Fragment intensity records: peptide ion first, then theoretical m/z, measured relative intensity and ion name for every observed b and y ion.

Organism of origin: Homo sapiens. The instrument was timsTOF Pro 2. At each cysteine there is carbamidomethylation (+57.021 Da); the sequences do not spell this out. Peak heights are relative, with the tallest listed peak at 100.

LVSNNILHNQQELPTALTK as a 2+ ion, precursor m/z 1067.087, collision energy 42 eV
533.329, 100 "y5"
630.382, 71 "y6"
743.466, 86 "y7"
754.446, 91 "b7"
891.505, 18 "b8"
1000.567, 36 "y9"
1390.707, 62 "b12"
1503.791, 82 "b13"

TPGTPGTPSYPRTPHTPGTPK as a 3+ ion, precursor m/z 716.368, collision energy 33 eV
244.166, 38 "y2"
256.129, 20 "b3"
345.213, 26 "y3"
357.177, 28 "b4"
499.287, 26 "y5"
600.335, 17 "y6"
612.299, 22 "b7"
768.402, 53 "y14²⁺"
824.908, 41 "b16²⁺"
895.963, 100 "y17²⁺"
901.945, 26 "b18²⁺"

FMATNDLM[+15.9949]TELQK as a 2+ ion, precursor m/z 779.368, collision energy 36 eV
275.171, 55 "y2"
279.116, 96 "b2"
350.153, 22 "b3"
388.255, 35 "y3"
451.201, 38 "b4"
517.298, 52 "y4"
565.244, 34 "b5"
618.346, 76 "y5"
680.271, 49 "b6"
765.381, 52 "y6"
793.355, 30 "b7"
878.465, 35 "y7"
940.390, 26 "b8"
993.492, 100 "y8"
1041.438, 30 "b9"
1107.535, 14 "y9"
1170.481, 26 "b10"
1208.583, 15 "y10"
1279.620, 49 "y11"
1283.565, 7 "b11"
1410.660, 23 "y12"

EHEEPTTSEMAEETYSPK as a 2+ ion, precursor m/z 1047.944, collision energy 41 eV
494.261, 32 "y4"
525.194, 10 "b4"
595.309, 100 "y5"
724.351, 8 "y6"
824.342, 82 "b7"
1040.417, 45 "b9"
1372.594, 19 "y12"

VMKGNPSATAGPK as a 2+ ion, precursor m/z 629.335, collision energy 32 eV
244.166, 33 "y2"
530.276, 100 "b5"
631.341, 89 "y7"
728.394, 65 "y8"
785.397, 49 "b8"
899.458, 91 "y10"
957.482, 74 "b10"
1014.504, 26 "b11"
1027.553, 11 "y11"

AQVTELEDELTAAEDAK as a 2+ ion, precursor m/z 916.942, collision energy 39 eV
200.103, 76 "b2"
299.171, 43 "b3"
333.177, 85 "y3"
400.219, 84 "b4"
462.219, 38 "y4"
529.262, 100 "b5"
533.257, 53 "y5"
604.294, 53 "y6"
642.346, 52 "b6"
705.341, 54 "y7"
771.388, 43 "b7"
818.425, 19 "y8"
886.415, 18 "b8"
947.468, 37 "y9"
1015.458, 35 "b9"
1062.495, 37 "y10"
1128.542, 54 "b10"
1191.538, 34 "y11"
1229.590, 37 "b11"
1304.622, 27 "y12"
1371.664, 30 "b13"
1433.664, 22 "y13"
1534.712, 55 "y14"
1633.780, 28 "y15"

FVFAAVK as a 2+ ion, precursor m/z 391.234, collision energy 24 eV
246.181, 11 "y2"
247.144, 8 "b2"
317.218, 6 "y3"
388.255, 19 "y4"
394.213, 5 "b3"
465.250, 11 "b4"
535.324, 100 "y5"
536.287, 3 "b5"
634.392, 21 "y6"